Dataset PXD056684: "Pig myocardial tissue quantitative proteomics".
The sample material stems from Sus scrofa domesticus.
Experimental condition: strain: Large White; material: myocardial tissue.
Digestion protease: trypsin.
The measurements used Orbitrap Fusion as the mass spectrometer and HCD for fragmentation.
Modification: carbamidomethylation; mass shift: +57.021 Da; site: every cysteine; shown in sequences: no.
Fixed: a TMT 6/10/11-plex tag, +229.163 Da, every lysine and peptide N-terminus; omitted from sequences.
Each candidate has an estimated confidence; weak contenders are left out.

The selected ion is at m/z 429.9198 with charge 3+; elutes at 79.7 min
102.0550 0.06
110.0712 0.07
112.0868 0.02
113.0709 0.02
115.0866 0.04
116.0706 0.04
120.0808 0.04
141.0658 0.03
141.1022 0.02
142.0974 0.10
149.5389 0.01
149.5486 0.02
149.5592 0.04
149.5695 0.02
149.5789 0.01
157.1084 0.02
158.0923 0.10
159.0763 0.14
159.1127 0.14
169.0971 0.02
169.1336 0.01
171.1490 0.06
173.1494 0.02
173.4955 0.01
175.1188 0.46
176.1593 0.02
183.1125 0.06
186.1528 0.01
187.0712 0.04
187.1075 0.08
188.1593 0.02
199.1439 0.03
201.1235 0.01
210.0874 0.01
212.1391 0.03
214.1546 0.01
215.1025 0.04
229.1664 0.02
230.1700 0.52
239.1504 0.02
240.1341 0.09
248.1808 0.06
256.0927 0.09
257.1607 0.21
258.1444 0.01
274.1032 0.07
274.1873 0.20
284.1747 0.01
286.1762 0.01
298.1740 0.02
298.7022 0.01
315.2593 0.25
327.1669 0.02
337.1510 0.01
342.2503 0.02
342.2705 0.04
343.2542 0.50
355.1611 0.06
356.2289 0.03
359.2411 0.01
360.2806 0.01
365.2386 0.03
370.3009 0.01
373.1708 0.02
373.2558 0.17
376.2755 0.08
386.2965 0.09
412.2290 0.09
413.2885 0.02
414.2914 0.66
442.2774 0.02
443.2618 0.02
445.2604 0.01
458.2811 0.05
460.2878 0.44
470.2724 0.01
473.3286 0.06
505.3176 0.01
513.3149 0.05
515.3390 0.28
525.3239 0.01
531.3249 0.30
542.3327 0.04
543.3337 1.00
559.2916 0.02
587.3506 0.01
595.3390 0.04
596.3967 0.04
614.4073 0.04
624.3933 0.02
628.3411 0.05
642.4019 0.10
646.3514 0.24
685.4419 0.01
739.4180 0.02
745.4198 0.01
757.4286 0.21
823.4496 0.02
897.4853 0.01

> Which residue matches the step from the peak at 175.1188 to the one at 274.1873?
The gap comes to 99.0685. The residue that fits is valine (V), residue mass 99.0684.

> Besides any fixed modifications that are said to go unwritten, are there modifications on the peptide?
No modification to report.

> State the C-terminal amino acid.
R, arginine.

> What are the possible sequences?
IAEVDASVVR [0.99]

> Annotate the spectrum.
m/z 102.0550: imm. E
m/z 112.0868: imm. R-NH3
m/z 141.0658: AS-H2O internal
m/z 157.1084: y1-H2O+
m/z 158.0923: y1-NH3+
m/z 159.0763: AS internal
m/z 159.1127: SV-CO internal
m/z 169.0971: SV-H2O internal
m/z 171.1490: VV-CO internal
m/z 175.1188: y1+
m/z 187.0712: DA internal
m/z 187.1075: SV internal
m/z 199.1439: VV internal
m/z 215.1025: VD internal
m/z 230.1700: intact tag
m/z 240.1341: ASV-H2O internal
m/z 256.0927: DAS-H2O internal
m/z 257.1607: y2-NH3+
m/z 258.1444: ASV internal
m/z 274.1032: DAS internal
m/z 274.1873: y2+
m/z 286.1762: SVV internal
m/z 315.2593: a1+
m/z 343.2542: b1+
m/z 356.2289: y3-NH3+
m/z 373.1708: VDAS internal
m/z 373.2558: y3+
m/z 386.2965: a2+
m/z 414.2914: b2+
m/z 442.2774: y4-H2O+
m/z 443.2618: y4-NH3+
m/z 460.2878: y4+
m/z 513.3149: y5-H2O+
m/z 515.3390: a3+
m/z 525.3239: b3-H2O+
m/z 531.3249: y5+
m/z 543.3337: b3+
m/z 614.4073: a4+
m/z 624.3933: b4-H2O+
m/z 628.3411: y6-H2O+
m/z 642.4019: b4+
m/z 646.3514: y6+
m/z 739.4180: b5-H2O+
m/z 745.4198: y7+
m/z 757.4286: b5+
m/z 897.4853: b7-H2O+

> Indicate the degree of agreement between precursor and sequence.
Referenced to the computed m/z of 429.9205, the error is -1.7 ppm.